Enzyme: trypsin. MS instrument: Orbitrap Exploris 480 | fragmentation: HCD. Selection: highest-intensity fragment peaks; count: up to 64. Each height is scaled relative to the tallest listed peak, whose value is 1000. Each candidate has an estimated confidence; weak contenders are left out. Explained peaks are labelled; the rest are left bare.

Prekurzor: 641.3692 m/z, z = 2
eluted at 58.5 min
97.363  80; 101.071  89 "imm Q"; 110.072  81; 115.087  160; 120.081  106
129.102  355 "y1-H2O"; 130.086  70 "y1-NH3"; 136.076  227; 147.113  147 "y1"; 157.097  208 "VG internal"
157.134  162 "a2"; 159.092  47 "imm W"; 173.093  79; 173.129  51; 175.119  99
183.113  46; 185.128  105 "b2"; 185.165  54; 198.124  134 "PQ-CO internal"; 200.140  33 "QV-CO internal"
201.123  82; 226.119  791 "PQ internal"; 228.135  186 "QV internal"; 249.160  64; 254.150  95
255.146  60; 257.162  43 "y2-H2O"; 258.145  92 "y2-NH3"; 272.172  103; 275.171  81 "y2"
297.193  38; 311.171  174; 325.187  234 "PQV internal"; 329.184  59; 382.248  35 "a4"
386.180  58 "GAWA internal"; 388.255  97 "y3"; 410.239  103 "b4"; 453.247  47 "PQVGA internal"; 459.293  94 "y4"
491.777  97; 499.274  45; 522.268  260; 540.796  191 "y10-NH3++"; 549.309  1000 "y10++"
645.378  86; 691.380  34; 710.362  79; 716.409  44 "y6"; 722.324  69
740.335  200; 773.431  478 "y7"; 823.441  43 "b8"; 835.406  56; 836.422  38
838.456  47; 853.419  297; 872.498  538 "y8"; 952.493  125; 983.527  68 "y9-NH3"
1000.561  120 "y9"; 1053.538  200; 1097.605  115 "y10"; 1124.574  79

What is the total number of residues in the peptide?
12 residues.

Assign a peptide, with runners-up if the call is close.
LAPQVGAWALQK 99%

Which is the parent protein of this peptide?
Alanine dehydrogenase (Pden_1729, A1B2T2), residues 140 to 151.